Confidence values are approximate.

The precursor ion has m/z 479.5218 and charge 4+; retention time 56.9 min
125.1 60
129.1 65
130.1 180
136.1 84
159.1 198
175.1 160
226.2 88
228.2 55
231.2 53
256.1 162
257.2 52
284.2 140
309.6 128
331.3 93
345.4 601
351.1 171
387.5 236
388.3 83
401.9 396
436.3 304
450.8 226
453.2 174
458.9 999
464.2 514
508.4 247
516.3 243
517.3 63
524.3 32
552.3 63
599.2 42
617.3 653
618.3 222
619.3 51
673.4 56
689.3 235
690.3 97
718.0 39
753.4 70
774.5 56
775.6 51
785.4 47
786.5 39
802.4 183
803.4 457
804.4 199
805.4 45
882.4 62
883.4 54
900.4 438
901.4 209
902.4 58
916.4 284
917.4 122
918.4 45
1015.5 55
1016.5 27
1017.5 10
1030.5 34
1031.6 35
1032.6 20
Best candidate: RGHIPGALNVPWTELVR
Certainty: high, 99%
Mods: none
Calculated mass: 1914.0588 Da
Share of listed intensity explained: 71%
Bond coverage: 10 of 16
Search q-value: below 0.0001
Order taken from the database: R1-H3, P5-A7, E14-V16
Annotated peaks: 175.1: y1, 516.3: y4, 617.3: y5, 803.4: y6, 900.4: y7, 351.1: b3, 464.2: b4, 689.3: b7, 345.4: b7 2+, 802.4: b8, 401.9: b8 2+, 916.4: b9, 458.9: b9 2+, 1015.5: b10, 508.4: b10 2+, 256.1: y2-H2O, 882.4: y7-H2O, 129.1: a1, 309.6: b6 2+ or y5 2+, 159.1: immonium W, 517.3: y4 iso1, 690.3: b7 iso1, 804.4: y6 iso1, 901.4: y7 iso1, 917.4: b9 iso1, 1016.5: b10 iso1

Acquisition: Protease for the digest: trypsin. Data were collected with HCD fragmentation on Orbitrap Fusion. Fragments were measured at unit resolution, so match them within 0.5 m/z.